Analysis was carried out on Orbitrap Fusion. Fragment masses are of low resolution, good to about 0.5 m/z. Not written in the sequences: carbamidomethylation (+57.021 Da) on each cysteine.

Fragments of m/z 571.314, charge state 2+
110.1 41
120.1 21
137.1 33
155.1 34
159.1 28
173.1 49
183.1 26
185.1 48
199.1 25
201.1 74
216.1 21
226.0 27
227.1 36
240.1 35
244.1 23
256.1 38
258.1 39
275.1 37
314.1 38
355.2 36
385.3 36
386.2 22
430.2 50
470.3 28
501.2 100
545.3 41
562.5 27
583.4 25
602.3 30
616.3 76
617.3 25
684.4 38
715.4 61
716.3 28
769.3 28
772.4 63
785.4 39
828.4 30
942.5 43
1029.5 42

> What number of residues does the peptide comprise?
10 amino acid residues.

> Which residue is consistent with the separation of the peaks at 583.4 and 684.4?
Spacing 101.0 -> threonine (T), residue mass 101.0.

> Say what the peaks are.
155.1 is y1 +K(+8); 256.1 is y2 +T; 355.2 is y3 +V; 470.3 is y4 +D; 583.4 is y5 +L; 684.4 is y6 +T; 785.4 is y7 +T; 244.1 is b2 +QD; 137.1 is y1-18; 226.0 is b2-18; 769.3 is b7-18; 216.1 is a2; 430.2 is a4; 562.5 is prec-18(2+)

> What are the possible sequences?
QDLTTLDVTK(+8)
Estimated confidence: 99%
Could also be: none

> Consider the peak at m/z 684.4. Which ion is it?
At m/z 684.4 the ion is y6, which denotes the last 6 residues (TLDVTK), charge 1+.

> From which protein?
Eukaryotic translation initiation factor 2 subunit 3B (EIF2S3B, Q2VIR3), residues 18 to 27; the same sequence is also encoded elsewhere (other genes: 1).

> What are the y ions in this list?
y1, y2, y3, y4, y5, y6 and y7.

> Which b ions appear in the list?
b2.